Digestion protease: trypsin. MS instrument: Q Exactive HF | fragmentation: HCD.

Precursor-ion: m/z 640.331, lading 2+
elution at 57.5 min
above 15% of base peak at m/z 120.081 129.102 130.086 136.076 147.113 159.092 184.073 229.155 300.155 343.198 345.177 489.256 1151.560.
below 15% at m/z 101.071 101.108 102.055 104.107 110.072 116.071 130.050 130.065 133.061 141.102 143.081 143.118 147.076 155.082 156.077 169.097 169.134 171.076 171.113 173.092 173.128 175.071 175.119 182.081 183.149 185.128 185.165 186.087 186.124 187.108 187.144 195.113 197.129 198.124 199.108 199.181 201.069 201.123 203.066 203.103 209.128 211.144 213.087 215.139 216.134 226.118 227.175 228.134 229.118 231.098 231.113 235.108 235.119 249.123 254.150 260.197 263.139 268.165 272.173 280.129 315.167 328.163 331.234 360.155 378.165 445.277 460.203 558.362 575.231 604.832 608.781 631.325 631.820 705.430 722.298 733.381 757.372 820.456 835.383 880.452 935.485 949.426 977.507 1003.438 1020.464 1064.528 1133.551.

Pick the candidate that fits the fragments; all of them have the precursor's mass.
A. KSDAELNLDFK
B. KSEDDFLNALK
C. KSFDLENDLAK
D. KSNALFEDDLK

Answer: B
Counting the matched b and y ions gives 5 for A, 19 for B, 8 for C and 7 for D.

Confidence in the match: 99%
Annotation: 101.108 a1+; 102.055 immonium E; 120.081 immonium F; 129.102 y1-H2O+; 130.086 y1-NH3+; 147.113 y1+; 198.124 b2-H2O+; 199.108 b2-NH3+; 216.134 b2+; 260.197 y2+; 331.234 y3+; 345.177 b3+; 445.277 y4+; 460.203 b4+; 558.362 y5+; 575.231 b5+; 631.325 parent-H2O++; 631.820 parent-NH3++; 705.430 y6+; 722.298 b6+; 820.456 y7+; 835.383 b7+; 935.485 y8+; 949.426 b8+; 1003.438 b9-NH3+; 1020.464 b9+; 1064.528 y9+; 1133.551 b10+; 1151.560 y10+